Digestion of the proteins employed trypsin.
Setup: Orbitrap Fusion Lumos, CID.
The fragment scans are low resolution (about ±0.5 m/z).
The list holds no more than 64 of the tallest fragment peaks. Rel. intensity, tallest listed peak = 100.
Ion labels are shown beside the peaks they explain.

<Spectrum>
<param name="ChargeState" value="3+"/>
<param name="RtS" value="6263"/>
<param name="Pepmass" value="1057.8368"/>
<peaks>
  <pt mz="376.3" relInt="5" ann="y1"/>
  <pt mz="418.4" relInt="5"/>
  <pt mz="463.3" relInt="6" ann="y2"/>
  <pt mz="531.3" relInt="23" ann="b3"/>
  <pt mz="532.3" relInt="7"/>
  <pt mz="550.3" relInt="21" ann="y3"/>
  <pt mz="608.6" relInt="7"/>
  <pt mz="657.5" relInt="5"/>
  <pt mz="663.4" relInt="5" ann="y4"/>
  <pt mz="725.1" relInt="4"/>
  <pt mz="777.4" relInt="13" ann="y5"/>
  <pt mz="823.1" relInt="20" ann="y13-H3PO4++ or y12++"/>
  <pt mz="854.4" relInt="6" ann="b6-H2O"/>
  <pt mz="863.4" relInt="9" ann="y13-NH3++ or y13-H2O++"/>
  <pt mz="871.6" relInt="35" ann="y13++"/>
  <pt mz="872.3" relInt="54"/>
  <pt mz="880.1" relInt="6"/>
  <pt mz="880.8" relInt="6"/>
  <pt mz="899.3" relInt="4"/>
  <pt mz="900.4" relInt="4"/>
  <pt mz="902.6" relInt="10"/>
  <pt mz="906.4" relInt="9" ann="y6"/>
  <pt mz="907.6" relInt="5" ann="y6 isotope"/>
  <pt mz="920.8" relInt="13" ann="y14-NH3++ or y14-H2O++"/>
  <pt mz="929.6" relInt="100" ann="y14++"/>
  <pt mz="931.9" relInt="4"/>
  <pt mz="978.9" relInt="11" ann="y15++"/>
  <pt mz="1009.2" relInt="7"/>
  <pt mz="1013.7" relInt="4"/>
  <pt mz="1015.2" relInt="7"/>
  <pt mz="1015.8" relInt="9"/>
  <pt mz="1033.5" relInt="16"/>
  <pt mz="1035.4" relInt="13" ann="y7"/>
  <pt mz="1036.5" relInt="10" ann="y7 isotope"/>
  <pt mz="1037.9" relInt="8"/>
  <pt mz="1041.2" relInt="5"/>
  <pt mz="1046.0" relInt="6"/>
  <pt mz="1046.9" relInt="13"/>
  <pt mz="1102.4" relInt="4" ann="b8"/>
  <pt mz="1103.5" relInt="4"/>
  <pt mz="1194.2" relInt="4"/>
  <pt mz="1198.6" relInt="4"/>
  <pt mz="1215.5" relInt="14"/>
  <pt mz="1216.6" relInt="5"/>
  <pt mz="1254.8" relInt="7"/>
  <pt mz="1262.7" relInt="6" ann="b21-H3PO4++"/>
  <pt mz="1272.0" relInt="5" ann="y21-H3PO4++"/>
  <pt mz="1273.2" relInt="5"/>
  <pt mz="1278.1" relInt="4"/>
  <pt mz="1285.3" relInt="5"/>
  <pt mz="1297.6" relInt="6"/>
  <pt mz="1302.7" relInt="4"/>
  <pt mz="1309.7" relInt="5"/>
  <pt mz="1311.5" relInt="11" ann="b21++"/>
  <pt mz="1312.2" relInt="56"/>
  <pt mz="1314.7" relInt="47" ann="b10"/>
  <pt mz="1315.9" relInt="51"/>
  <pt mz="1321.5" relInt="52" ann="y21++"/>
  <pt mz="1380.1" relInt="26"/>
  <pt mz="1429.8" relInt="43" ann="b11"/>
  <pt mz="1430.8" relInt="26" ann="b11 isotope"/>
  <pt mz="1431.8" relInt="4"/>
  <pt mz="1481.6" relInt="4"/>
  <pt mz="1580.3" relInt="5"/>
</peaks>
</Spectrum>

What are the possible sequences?
(+229.16)-STLPPFDDIVDPNDS(+79.97)DVEENISSK(+229.16) (99%)

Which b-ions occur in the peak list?
b3, b8, b10, b11 and b21.

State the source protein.
Protein AF-9 (MLLT3, P42568), residues 350 to 373.

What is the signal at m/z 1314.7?
m/z 1314.7 is labelled b10, which refers to the first 10 residues (STLPPFDDIV), charge 1+.